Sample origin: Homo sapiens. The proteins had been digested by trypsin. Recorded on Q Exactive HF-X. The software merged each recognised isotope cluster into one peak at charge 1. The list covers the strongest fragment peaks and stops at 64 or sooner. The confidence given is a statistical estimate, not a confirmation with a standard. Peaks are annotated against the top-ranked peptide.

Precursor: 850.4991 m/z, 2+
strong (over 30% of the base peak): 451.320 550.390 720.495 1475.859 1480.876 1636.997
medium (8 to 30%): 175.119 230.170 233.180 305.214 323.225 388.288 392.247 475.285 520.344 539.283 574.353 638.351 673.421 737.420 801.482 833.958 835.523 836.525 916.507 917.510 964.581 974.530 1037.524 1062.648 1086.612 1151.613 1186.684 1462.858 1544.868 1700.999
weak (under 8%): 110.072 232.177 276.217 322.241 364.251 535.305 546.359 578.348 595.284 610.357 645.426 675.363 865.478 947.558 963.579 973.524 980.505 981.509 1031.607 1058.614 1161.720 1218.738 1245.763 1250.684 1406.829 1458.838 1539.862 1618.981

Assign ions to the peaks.
y1 at 451.320, y4 at 720.495, y2 at 550.390, b3-CH4SO at 574.353, b1 at 392.247, b8-CH4SO at 1086.612, b4-CH4SO at 673.421, intact tag at 305.214, y7 at 1062.648, b6-CH4SO at 916.507, b3 at 638.351, b4 at 737.420, b2-CH4SO at 475.285, b5-CH4SO at 801.482, b2 at 539.283, y5 at 835.523, b7 at 1037.524, a1 at 364.251, a3 at 610.357, y6 at 963.579, b5 at 865.478, b7-CH4SO at 973.524, b6 at 980.505, y8 at 1161.720

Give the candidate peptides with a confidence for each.
[TMTpro]-SM[Oxidation]VVQDGIVK[TMTpro]
Reliability: almost certain

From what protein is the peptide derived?
Peroxiredoxin-5, mitochondrial (PRDX5, P30044), residues 182 to 191.